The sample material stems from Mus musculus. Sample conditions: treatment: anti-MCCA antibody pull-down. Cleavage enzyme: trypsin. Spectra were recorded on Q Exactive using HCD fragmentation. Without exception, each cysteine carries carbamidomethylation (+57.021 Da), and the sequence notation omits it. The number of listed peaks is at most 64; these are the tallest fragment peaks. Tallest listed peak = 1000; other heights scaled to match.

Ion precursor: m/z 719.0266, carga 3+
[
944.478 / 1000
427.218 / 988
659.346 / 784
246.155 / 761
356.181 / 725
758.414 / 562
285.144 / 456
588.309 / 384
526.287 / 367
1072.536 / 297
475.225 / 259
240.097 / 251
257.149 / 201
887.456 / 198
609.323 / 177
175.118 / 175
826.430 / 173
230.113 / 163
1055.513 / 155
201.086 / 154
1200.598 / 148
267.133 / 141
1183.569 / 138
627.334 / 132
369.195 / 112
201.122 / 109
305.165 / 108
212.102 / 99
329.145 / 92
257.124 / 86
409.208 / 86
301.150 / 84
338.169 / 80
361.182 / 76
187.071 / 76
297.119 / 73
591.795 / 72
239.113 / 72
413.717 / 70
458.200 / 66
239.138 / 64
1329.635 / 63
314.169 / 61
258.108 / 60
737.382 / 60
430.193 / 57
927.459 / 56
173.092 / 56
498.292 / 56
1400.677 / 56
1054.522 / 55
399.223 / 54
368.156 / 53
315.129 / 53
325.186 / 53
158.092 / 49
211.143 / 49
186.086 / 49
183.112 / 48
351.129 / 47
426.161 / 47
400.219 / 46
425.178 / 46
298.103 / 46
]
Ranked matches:
- [Acetyl]-LEAAVTQAEQQGEVALNDAR (strong)
Chemical formula: C89H147N27O35; Calculated monoisotopic mass: 2154.0553 Da; Error: +1.2 ppm; Matched intensity: 93%; Backbone bonds with an ion: 18 of 19; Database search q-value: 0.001; Observed mass: 2154.058 Da; Order not fixed by the main ion series: L1-E2
Assignments: y1 (175.12); y2 (246.16); y3 (361.18); y4 (475.23); y5 (588.31); y6 (659.35); y7 (758.41); y8 (887.46); y9 (944.48); y10 (1072.54); y11 (1200.60); y12 (1329.64); y13 (1400.68); b2 (285.14); b3 (356.18); b4 (427.22); b5 (526.29); b6 (627.33); b8 (826.43); y1-NH3 (158.09); y4-NH3 (458.20); y9-NH3 (927.46); y10-H2O (1054.52); y10-NH3 (1055.51); y11-NH3 (1183.57); y11-H2O^2 (591.80); b2-H2O (267.13); b3-H2O (338.17); b4-H2O (409.21); b6-H2O (609.32); b7-H2O (737.38); a2 (257.15); a4 (399.22); a5 (498.29); int(EA-CO) (173.09); int(VT-H2O) (183.11); int(QG) (186.09); int(GE) (187.07); int(EA) (201.09); int(VT) (201.12); int(TQ-H2O) (212.10); int(TQ) (230.11); int(EQ-H2O) (240.10); int(QQ) (257.12); int(EQ) (258.11); int(QGE-H2O) (297.12); int(TQA) (301.15); int(QGE) (315.13); int(QAE) (329.15); int(AVTQ) (400.22); int(TQAE) (430.19)